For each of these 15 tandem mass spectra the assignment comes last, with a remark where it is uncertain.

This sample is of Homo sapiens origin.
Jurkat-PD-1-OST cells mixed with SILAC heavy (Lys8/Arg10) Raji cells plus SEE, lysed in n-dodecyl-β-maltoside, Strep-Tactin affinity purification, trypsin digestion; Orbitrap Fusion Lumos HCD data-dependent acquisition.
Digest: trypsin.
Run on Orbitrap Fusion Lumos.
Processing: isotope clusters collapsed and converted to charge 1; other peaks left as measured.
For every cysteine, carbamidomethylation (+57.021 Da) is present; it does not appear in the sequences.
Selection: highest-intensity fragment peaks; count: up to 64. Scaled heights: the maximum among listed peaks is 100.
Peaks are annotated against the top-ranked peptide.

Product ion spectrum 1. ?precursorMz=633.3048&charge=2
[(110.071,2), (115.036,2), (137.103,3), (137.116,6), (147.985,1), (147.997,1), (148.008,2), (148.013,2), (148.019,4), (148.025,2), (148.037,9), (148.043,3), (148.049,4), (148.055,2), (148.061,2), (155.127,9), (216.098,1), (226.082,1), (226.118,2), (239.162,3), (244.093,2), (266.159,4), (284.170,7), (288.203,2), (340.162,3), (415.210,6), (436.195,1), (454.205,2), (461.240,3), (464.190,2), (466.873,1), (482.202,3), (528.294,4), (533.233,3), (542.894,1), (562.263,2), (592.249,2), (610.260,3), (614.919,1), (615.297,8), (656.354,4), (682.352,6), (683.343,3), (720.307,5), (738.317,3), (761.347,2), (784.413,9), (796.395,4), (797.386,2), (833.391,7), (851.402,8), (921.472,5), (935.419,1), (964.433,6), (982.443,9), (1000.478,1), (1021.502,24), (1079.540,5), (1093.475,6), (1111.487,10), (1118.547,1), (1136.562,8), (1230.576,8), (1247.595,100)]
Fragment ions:
y_1 +K[Label:13C(6)15N(2)]	155.127
y_2 +E	284.170
y_3 +M	415.210
y_4 +L	528.294
y_5 +Q	656.354
y_6 +Q	784.413
y_7 +H	921.472
y_7(2+)	461.240
y_9 +GT	1079.540
y_10 +G	1136.562
b_3 +EGG	244.093
b_5 +TH	482.202
b_6 +Q	610.260
b_7 +Q	738.317
b_8 +L	851.402
b_9 +M	982.443
b_10 +E	1111.487
y_1-H2O	137.116
y_2-H2O	266.159
y_10-H2O	1118.547
b_3-H2O	226.082
b_5-H2O	464.190
b_6-H2O	592.249
b_7-H2O	720.307
b_8-H2O	833.391
b_9-H2O	964.433
b_10-H2O	1093.475
a_3	216.098
a_5	454.205
H immonium	110.071
What it could be: {"EGGTHQQLMEK[Label:13C(6)15N(2)]": 0.99}
Explained intensity: 40%
Bond coverage: 10 of 10

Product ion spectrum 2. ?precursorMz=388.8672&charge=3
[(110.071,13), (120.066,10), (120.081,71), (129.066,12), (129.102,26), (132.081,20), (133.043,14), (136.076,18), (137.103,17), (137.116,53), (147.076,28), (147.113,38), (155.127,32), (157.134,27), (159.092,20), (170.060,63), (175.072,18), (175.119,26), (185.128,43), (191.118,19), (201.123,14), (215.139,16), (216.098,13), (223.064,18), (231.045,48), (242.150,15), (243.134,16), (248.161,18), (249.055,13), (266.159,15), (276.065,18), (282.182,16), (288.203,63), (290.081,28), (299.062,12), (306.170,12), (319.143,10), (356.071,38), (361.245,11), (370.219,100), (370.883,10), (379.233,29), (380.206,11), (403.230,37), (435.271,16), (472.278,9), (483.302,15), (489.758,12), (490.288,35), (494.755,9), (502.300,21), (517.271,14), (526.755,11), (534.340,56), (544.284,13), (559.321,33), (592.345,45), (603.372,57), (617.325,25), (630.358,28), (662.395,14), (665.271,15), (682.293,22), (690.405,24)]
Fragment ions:
y_1 +K[Label:13C(6)15N(2)]	155.127
y_3 +SQ	370.219
y_4 +I	483.302
y_8(2+)	489.758
b_5	682.293
y_1-H2O	137.116
y_2-NH3	266.159
b_2-NH3	306.170
b_5-NH3	665.271
W immonium	159.092
What it could be: {"WK[Label:13C(6)15N(2)]DEDISQK[Label:13C(6)15N(2)]": 0.99}
Explained intensity: 18%
Bond coverage: 4 of 8

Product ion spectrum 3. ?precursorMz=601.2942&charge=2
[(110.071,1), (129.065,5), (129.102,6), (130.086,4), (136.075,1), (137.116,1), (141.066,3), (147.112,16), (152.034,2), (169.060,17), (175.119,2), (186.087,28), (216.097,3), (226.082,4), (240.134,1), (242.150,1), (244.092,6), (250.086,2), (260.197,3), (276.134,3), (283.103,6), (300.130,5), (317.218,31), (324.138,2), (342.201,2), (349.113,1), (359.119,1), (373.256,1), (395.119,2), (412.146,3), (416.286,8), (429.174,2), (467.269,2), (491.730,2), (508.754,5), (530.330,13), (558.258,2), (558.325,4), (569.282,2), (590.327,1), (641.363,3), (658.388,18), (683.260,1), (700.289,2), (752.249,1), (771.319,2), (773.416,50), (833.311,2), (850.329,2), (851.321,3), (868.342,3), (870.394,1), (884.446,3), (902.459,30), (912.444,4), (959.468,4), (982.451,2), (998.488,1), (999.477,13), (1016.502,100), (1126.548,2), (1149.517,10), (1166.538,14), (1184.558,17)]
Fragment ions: no assignments
What it could be: no reliable match

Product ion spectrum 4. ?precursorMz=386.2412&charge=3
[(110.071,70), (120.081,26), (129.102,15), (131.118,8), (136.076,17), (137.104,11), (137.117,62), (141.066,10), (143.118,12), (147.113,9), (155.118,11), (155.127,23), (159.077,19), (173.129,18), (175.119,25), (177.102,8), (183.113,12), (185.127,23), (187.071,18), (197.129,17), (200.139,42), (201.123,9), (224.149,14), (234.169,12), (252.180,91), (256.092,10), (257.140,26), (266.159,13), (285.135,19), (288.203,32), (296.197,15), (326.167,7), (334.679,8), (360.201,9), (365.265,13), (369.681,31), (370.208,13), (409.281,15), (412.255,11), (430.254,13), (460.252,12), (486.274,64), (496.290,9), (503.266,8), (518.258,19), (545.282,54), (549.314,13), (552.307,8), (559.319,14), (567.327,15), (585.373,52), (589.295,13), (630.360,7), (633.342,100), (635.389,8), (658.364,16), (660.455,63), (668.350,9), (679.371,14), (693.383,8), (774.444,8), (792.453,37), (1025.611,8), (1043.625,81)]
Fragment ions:
y_1 +K[Label:13C(6)15N(2)]	155.127
y_2 +P	252.180
y_3 +L	365.265
y_6 +PVV	660.455
y_9 +CSK[Label:13C(6)15N(2)]	1043.625
b_6	693.383
b_7 +V	792.453
y_1-H2O	137.117
y_2-H2O	234.169
y_9-H2O	1025.611
b_7-H2O	774.444
internal PVV	296.197
internal PVVL	409.281
What it could be: {"ICSK[Label:13C(6)15N(2)]PVVLPK[Label:13C(6)15N(2)]": 0.95}
Explained intensity: 30%
Bond coverage: 6 of 9

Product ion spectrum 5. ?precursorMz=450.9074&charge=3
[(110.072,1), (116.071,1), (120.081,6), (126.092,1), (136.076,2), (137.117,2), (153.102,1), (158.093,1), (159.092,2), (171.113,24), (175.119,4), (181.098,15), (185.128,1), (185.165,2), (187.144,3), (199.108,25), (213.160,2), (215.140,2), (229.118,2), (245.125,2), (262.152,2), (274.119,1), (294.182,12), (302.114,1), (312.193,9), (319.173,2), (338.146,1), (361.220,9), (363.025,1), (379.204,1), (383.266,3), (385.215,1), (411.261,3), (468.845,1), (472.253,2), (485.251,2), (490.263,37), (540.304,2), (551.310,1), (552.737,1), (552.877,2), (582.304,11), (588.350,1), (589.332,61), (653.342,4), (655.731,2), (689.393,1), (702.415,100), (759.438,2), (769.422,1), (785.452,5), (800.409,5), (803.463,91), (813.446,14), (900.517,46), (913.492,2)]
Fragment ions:
y_1 +R[Label:13C(6)15N(4)]	185.128
y_3 +HY	485.251
y_4 +P	582.304
y_5 +A	653.342
y_6 +F	800.409
y_7 +L	913.492
b_4	551.310
b_6 +FA	769.422
b_6(2+)	385.215
H immonium	110.072
F immonium	120.081
Y immonium	136.076
W immonium	159.092
What it could be: {"K[Label:13C(6)15N(2)]DWLFAPHYR[Label:13C(6)15N(4)]": 0.60}

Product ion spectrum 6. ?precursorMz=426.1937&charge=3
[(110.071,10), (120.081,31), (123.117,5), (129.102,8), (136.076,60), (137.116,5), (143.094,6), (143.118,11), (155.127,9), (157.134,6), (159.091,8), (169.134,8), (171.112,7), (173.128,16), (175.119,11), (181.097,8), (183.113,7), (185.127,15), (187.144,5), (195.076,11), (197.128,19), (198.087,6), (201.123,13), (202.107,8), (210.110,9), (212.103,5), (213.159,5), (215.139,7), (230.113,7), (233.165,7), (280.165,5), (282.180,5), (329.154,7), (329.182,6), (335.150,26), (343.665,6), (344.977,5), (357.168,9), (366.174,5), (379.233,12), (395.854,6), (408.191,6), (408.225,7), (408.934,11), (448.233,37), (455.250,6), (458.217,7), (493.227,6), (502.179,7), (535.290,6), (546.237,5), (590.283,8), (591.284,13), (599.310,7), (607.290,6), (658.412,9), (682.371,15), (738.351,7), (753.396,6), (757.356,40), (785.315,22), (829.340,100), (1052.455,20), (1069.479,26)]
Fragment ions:
y_1 +R	175.119
y_2 +C	335.150
y_3 +I	448.233
y_8(2+)	493.227
y_8(3+)	329.154
b_7	829.340
internal QTV	329.182
Y immonium	136.076
What it could be: {"YQTVIADICR + a calcium ion in place of two protons (+37.947 Da) (site open)": 0.90}

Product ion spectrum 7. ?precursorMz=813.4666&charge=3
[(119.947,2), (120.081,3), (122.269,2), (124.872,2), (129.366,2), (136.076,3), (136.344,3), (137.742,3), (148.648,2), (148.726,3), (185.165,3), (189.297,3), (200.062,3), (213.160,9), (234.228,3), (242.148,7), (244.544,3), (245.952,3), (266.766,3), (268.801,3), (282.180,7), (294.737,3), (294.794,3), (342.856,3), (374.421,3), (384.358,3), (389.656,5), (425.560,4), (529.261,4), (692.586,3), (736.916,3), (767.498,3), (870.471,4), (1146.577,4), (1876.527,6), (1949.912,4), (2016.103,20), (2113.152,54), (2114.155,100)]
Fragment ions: no assignments
What it could be: unknown

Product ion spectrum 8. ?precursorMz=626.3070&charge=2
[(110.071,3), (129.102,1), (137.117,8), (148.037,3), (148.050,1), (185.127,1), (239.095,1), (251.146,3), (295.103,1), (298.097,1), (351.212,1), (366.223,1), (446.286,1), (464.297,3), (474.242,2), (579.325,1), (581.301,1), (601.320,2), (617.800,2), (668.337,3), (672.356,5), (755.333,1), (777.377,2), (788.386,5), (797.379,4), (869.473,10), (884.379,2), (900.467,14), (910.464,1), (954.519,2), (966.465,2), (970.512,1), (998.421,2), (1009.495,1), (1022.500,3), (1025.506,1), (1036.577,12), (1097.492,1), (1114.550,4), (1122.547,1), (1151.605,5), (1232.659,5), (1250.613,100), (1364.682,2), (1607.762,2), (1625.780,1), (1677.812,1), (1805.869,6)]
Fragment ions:
y_8	954.519
y_9 +C	1114.550
b_2 +HC	298.097
b_6	755.333
b_7 +E	884.379
b_8 +N	998.421
b_9 +V	1097.492
y_1-H2O	137.117
y_3-NH3	351.212
parent-NH3(2+)	617.800
H immonium	110.071
What it could be: {"HCNMVLENVK[Label:13C(6)15N(2)]": 0.90}
Explained intensity: 11%
Bond coverage: 6 of 9

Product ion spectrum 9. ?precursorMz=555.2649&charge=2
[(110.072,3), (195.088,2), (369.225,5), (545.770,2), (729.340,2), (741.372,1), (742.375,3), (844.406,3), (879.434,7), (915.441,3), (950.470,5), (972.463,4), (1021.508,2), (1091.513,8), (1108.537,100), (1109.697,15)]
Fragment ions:
y_7	729.340
y_9 +SV	915.441
y_10 +G	972.463
b_2 +HG	195.088
H immonium	110.072
What it could be: {"HGSVSADEAAR[Label:13C(6)15N(4)]": 0.80}

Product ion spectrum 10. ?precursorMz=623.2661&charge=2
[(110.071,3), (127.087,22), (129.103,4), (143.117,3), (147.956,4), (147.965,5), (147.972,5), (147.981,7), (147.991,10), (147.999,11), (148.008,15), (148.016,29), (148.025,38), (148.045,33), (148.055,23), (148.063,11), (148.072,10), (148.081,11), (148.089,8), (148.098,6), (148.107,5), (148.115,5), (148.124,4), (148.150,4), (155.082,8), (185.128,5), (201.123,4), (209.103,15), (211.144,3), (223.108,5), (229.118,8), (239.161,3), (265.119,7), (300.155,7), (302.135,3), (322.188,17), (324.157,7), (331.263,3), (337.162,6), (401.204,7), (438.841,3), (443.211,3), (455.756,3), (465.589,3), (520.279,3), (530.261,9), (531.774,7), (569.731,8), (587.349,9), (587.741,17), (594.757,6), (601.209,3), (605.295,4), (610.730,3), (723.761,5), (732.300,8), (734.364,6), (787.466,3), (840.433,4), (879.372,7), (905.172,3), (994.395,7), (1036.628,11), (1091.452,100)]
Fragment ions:
y_1 +R[Label:13C(6)15N(4)]	185.128
y_3 +EE	443.211
y_6 +SSD	732.300
y_7 +F	879.372
y_8 +D	994.395
y_9 +P	1091.452
y_10(2+) +P	594.757
b_2 +GP	155.082
a_2	127.087
What it could be: {"GPPDFSSDEER[Label:13C(6)15N(4)]": 0.99}
Explained intensity: 27%
Bond coverage: 7 of 10

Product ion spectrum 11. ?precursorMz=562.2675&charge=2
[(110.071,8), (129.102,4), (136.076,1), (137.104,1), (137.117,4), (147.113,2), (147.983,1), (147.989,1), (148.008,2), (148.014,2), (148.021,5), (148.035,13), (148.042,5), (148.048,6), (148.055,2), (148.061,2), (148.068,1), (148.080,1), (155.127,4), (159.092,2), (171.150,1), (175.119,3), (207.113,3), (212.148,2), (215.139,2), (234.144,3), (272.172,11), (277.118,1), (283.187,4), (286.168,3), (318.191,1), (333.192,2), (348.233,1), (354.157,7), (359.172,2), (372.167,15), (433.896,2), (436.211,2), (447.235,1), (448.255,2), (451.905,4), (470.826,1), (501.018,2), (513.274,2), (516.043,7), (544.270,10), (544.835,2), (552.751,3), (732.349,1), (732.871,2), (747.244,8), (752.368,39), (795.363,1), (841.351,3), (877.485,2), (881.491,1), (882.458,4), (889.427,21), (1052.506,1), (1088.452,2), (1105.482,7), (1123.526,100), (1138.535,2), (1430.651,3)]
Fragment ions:
y_1 +K[Label:13C(6)15N(2)]	155.127
y_2 +G	212.148
y_3 +A	283.187
y_7	752.368
y_8 +H	889.427
b_3 +SFH	372.167
b_7	841.351
y_1-H2O	137.117
y_8-H2O(2+)	436.211
b_3-H2O	354.157
a_2	207.113
parent	1123.526
H immonium	110.071
What it could be: {"SFHPEQDAGK[Label:13C(6)15N(2)]": 0.99}
Explained intensity: 58%
Bond coverage: 5 of 9

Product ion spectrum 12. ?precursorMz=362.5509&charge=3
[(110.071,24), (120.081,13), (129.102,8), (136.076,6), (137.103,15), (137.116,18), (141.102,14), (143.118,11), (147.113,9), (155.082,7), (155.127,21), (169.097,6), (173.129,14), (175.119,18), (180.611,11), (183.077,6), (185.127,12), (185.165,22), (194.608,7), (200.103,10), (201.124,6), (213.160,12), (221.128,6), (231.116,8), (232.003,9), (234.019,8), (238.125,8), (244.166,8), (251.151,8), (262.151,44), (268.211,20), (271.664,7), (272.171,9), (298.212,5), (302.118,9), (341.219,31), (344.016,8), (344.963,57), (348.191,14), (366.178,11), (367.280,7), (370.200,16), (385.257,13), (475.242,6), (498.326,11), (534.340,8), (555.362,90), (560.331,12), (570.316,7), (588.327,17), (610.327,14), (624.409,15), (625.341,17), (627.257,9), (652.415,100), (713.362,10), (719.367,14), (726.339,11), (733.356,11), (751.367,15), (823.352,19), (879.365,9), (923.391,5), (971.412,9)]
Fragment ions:
y_1 +K[Label:13C(6)15N(2)]	155.127
y_2 +L	268.211
y_3 +V	367.280
y_4 +M	498.326
b_2 +HL	251.151
b_3(2+) +H	194.608
b_4 +S	475.242
b_4(2+)	238.125
b_5 +I	588.327
b_6 +M	719.367
y_1-H2O	137.116
b_3-H2O	370.200
b_5-H2O	570.316
a_5	560.331
H immonium	110.071
What it could be: {"HLHSIMVLK[Label:13C(6)15N(2)]": 0.99}
Explained intensity: 20%
Bond coverage: 7 of 8

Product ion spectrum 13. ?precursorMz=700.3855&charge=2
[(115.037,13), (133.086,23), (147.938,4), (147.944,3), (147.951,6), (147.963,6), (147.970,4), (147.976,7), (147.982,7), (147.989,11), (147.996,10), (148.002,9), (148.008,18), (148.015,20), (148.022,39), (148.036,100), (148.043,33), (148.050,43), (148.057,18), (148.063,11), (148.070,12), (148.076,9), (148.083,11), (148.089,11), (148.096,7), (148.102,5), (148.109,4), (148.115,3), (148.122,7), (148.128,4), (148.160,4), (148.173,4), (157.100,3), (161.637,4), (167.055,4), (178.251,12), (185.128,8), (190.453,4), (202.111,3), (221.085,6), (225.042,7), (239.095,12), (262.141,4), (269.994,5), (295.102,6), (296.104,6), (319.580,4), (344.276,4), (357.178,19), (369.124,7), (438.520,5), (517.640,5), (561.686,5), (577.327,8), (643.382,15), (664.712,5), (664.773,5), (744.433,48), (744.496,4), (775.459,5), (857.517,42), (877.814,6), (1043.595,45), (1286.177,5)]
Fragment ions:
y_1 +R[Label:13C(6)15N(4)]	185.128
y_5	643.382
y_6 +T	744.433
y_7 +L	857.517
y_8 +W	1043.595
b_3 +LDQ	357.178
y_9-H2O(2+)	577.327
What it could be: {"LDQWLTTMLLR[Label:13C(6)15N(4)]": 0.99}
Explained intensity: 24%
Bond coverage: 5 of 10

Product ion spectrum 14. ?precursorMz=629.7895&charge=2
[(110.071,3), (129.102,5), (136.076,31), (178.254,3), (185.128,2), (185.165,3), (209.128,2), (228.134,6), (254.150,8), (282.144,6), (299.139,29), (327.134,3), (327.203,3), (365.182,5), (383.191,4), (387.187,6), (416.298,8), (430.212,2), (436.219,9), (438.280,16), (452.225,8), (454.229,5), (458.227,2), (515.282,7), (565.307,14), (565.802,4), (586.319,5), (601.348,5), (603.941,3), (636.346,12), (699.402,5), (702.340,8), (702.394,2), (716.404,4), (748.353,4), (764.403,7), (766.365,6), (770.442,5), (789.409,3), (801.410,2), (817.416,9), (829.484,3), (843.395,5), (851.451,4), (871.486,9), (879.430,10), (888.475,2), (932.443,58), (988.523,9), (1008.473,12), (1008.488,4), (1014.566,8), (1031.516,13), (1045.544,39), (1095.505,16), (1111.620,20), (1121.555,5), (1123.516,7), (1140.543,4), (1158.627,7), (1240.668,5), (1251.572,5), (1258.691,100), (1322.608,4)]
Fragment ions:
y_4	438.280
y_5 +Y	601.348
y_6 +T	702.394
y_7 +D	817.416
y_8 +D	932.443
y_9 +Y	1095.505
b_2 +YY	327.134
a_2	299.139
Y immonium	136.076
What it could be: {"YYDDTYPSVK[Label:13C(6)15N(2)]": 0.99}
Explained intensity: 27%
Bond coverage: 6 of 9

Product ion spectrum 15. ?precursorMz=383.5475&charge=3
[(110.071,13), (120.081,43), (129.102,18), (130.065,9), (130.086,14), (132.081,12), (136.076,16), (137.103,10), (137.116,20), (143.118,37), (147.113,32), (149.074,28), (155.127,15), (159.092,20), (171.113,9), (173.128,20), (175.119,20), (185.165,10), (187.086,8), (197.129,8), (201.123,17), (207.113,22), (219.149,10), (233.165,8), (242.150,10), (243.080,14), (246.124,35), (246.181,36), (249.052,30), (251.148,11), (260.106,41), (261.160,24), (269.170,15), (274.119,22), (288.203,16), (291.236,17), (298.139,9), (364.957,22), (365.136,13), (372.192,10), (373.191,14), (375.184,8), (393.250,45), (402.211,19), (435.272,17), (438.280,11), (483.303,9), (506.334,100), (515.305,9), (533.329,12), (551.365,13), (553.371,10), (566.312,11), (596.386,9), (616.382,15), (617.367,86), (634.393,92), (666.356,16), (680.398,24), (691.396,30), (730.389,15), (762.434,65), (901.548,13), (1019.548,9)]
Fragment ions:
y_1 +K[Label:13C(6)15N(2)]	155.127
y_2 +K[Label:13C(6)15N(2)]	291.236
y_6	691.396
y_7 +A	762.434
b_2 +IS	201.123
y_1-H2O	137.116
a_2	173.128
W immonium	159.092
What it could be: {"ISWAGDLDK[Label:13C(6)15N(2)]K[Label:13C(6)15N(2)]": 0.60}